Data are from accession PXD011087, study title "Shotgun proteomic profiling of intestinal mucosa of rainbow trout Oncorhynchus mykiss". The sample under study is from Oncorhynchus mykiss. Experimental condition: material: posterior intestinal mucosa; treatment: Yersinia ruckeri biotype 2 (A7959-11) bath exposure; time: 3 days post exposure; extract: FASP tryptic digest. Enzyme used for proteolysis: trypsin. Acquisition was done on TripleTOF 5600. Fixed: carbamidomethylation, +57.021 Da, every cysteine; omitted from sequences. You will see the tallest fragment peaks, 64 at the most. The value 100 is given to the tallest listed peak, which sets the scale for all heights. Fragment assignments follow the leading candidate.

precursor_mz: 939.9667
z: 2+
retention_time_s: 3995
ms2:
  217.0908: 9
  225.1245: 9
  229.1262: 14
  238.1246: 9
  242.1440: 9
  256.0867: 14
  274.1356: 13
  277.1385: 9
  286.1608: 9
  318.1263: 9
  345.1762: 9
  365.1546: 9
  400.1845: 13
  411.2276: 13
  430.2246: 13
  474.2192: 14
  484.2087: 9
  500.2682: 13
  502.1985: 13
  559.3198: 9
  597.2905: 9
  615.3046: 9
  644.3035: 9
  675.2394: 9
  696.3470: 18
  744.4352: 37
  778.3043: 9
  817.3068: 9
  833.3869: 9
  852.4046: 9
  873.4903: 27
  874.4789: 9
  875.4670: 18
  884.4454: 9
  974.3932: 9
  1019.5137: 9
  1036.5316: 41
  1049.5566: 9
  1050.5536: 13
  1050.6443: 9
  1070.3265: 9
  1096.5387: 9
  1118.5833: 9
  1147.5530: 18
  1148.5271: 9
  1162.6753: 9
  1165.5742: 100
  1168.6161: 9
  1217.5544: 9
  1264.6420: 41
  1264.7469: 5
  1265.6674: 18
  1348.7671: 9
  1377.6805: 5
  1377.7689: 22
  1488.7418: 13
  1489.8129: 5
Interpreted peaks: [(744.44, "y8"), (873.49, "y9"), (1036.53, "y10"), (1165.57, "y11"), (1264.64, "y12"), (615.30, "b6"), (1019.51, "y10-NH3"), (1147.55, "y11-H2O"), (1488.74, "y14-H2O"), (256.09, "b3-H2O"), (484.21, "b5-H2O"), (597.29, "b6-H2O"), (696.35, "b7-H2O")]
Peptide call: GESVELVEYEGSAAGLIR (prob. 0.90)
Modifications: none; Molecular formula: C81H131N21O30; Calculated mass: 1877.9371 Da; Mass error: -9.7 ppm; Share of listed intensity explained: 43%; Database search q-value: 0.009